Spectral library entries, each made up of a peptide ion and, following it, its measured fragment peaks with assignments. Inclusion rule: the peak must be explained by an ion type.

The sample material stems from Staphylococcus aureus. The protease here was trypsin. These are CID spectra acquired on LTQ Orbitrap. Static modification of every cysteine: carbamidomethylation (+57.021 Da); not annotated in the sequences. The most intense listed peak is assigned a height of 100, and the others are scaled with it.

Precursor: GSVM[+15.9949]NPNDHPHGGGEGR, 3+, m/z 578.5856
226.119 13 b_3-H2O
232.141 9 y_2
373.154 12 b_4-H2O
383.683 12 y_8++
391.164 7 b_4
443.209 13 y_9-H2O++
452.213 13 y_9++
487.197 9 b_5-H2O
497.545 24 y_14+++
505.210 6 b_5
530.568 47 y_15+++
532.248 10 y_6
557.253 59 parent-CH4SO+++
559.577 7 y_16+++
559.913 10 y_16+++ iso1
572.582 77 parent-H2O+++
601.755 6 b_11++
602.260 6 b_6
615.274 100 y_12++
672.297 71 y_13++
713.815 7 y_14-CH4SO++
714.318 8 y_14-CH4SO++ iso1
742.804 12 b_15-H2O++
745.814 72 y_14++
751.807 41 b_15++
766.360 12 y_8
795.346 5 y_15++
968.385 7 b_9
Match confidence: 0.99

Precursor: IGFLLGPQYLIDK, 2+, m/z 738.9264
262.140 2 y_2
318.181 7 b_3
375.225 2 y_3
403.271 9 a_4
431.266 15 b_4
516.355 10 a_5
544.350 26 b_5
573.377 4 a_6
583.362 2 b_6-H2O
601.372 7 b_6
653.874 3 y_11++
729.922 4 parent-H2O++
876.482 26 y_7
933.505 100 y_8
989.546 3 b_9
1046.589 24 y_9
1102.632 2 b_10
1159.677 3 y_10
1215.712 5 b_11
Match confidence: 0.99

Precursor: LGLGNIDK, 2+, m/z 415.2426
171.113 21 b_2
262.140 12 y_2
284.198 9 b_3
330.190 29 y_6++
375.224 6 y_3
406.239 14 parent-H2O++
406.731 7 parent-NH3++
546.288 83 y_5
551.320 7 b_6-NH3
659.372 100 y_6
683.371 9 b_7
716.393 82 y_7
Match confidence: 0.99